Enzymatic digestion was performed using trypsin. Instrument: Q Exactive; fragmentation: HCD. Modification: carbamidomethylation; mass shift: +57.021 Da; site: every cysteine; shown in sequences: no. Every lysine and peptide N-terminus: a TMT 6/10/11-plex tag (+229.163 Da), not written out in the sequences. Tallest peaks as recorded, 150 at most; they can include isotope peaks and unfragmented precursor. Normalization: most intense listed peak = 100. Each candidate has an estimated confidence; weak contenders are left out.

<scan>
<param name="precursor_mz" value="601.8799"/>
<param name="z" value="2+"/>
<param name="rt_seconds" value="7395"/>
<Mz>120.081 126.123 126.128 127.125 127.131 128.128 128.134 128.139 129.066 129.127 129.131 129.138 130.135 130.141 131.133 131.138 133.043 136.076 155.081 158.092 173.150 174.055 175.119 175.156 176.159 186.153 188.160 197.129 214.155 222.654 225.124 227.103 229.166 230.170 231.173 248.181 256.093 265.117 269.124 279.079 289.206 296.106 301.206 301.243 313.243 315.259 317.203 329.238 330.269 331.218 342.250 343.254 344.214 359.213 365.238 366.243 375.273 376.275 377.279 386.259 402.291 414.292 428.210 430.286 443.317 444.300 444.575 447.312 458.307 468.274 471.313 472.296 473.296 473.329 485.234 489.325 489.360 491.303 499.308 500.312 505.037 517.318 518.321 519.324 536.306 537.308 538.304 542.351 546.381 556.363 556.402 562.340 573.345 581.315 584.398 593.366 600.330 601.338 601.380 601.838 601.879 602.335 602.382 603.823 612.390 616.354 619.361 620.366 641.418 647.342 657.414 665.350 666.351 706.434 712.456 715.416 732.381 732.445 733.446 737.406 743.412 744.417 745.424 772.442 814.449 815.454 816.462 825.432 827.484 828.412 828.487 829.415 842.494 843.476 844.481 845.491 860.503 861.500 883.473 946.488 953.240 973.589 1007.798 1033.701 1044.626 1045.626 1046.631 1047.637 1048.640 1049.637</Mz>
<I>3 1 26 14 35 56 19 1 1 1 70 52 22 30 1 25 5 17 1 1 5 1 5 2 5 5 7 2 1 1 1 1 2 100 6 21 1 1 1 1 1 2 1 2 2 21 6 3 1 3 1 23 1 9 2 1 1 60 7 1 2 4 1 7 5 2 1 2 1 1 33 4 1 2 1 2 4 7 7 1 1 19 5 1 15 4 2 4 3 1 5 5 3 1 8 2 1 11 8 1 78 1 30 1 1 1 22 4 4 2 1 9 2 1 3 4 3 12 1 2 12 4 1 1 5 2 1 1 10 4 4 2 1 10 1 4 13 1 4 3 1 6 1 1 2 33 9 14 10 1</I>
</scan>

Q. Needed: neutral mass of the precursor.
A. 1201.745 Da, calculated as (m/z − 1.00728) × 2.

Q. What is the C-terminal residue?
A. K, that is, lysine.

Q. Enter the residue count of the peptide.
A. Its length is 7 residues.

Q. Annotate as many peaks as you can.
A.
  126.12 reporter
  126.13 reporter
  127.13 reporter
  127.13 reporter
  128.13 reporter
  128.13 reporter
  128.14 reporter
  129.13 reporter
  129.13 reporter
  129.14 reporter
  130.14 reporter
  130.14 reporter
  131.13 reporter
  131.14 reporter
  230.17 intact tag
  231.17 intact tag isotope
  315.26 a1
  343.25 b1
  376.28 y1
  377.28 y1 isotope
  443.32 a2
  471.31 b2
  491.30 y2
  556.40 a3
  562.34 y3
  584.40 b3
  593.37 precursor-NH3++
  601.88 precursor++
  602.38 precursor++ isotope
  619.36 y4
  620.37 y4 isotope
  641.42 b4
  712.46 b5
  715.42 y5-NH3
  732.45 y5
  733.45 y5 isotope
  827.48 b6
  828.49 b6 isotope
  842.49 y6-H2O
  843.48 y6-NH3
  844.48 y6-NH3 isotope
  860.50 y6
  861.50 y6 isotope

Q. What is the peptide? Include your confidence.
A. {"IQIGADK": "99%"}

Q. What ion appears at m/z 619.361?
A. m/z 619.361, ion y4, the last 4 residues (GADK), charge 1+.

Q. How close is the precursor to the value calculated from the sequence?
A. The computed m/z is 601.8791; the error is therefore +1.4 ppm.